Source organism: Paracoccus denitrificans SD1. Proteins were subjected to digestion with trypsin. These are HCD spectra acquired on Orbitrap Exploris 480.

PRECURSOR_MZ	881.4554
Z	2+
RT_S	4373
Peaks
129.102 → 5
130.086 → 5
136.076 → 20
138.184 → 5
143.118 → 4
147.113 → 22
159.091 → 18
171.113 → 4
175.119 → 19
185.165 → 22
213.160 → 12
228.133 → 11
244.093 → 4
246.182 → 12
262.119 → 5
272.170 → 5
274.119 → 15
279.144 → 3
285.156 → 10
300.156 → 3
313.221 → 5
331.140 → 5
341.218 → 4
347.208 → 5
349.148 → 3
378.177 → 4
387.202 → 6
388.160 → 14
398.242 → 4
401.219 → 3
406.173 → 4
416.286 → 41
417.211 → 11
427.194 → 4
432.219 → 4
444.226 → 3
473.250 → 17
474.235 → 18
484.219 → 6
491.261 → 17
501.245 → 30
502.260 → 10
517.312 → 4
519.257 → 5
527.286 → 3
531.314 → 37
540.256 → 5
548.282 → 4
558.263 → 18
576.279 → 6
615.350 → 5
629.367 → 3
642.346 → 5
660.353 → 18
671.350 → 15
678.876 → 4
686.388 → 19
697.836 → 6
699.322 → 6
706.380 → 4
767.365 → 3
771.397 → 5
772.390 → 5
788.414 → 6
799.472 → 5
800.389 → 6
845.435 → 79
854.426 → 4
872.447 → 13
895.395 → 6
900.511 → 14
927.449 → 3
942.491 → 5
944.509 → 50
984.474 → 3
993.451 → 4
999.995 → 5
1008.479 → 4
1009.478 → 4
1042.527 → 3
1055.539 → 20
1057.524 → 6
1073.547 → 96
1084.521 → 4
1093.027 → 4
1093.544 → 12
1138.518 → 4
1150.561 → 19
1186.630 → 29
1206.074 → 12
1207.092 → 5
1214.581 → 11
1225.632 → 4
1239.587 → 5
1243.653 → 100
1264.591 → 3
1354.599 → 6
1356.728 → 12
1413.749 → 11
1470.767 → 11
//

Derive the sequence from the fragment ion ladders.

Precursor record: m/z 881.4554 | charge 2+ | neutral mass 1760.896 Da.

From a start of water plus a proton (19.018), the y ions read from the C-terminal end:
y1 147.113: +128.095 = K
y2 246.182: +99.069 = V
y4 416.286: +170.104 = tentatively A + V, or G + L/I, order unknown
y5 531.314: +115.028 = D
y6 660.353: +129.039 = E
y7 788.414: +128.061 = Q
y8 845.435: +57.021 = G
y9 944.509: +99.074 = V
y10 1073.547: +129.038 = E
y11 1186.630: +113.083 = L/I
y12 1243.653: +57.023 = G
y13 1356.728: +113.075 = L/I
y14 1413.749: +57.021 = G
y15 1470.767: +57.018 = G
From the last y ion up to MH+: 291.14 = tentatively Q + Y, order unknown

Reading from the N-terminal end, the b series starts at a proton (1.007):
b(n) 349.148: +348.141 = residues not identified by this step
b(n) 406.173: +57.025 = G
b(n) 519.257: +113.084 = L/I
b(n) 576.279: +57.022 = G

Partial sequence: [gap 291.14]GGLGLEVGQED[gap 170.104]VK. Read L as L or I.

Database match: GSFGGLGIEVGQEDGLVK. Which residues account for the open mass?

- GSF: calculated 291.122, observed 291.14
- GL: calculated 170.106, observed 170.104
Peptide mass: 1760.894 Da (calculated).

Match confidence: near certain, 99%
Assignments:
m/z 1243.653: y12
m/z 1073.547: y10
m/z 845.435: y8
m/z 944.509: y9
m/z 416.286: y4
m/z 531.314: y5
m/z 501.245: b6-H2O
m/z 1186.630: y11
m/z 147.113: y1
m/z 1055.539: y10-H2O
m/z 558.263: b7-H2O
m/z 660.353: y6
m/z 491.261: a6
m/z 671.350: b8-H2O
m/z 274.119: b3-H2O
m/z 388.160: b5-H2O
m/z 872.447: prec-H2O^2
m/z 246.182: y2
m/z 1356.728: y13
m/z 1413.749: y14
m/z 228.133: int. GGL
m/z 1470.767: y15
m/z 1214.581: b13-NH3
m/z 285.156: int. VGQ
m/z 576.279: b7
m/z 788.414: y7
m/z 800.389: b9-H2O
m/z 331.140: b4-H2O
m/z 130.086: y1-NH3
m/z 129.102: y1-H2O
m/z 262.119: int. FGG
m/z 642.346: y6-H2O
m/z 771.397: y7-NH3
m/z 519.257: b6
m/z 406.173: b5
m/z 1225.632: y12-H2O
m/z 548.282: a7
m/z 378.177: a5
m/z 143.118: int. GL-CO
m/z 171.113: int. GL
m/z 678.876: y13^2
m/z 1084.521: b12-H2O
m/z 300.156: int. GIE
m/z 349.148: b4
Likely also present: IVQDADDQDRVEQEVTLALTPER [z=3] - y1 175.119, b2 213.160, b3 341.218, y4 502.260, y5 615.350, y6 686.388, y7 799.472, y8 900.511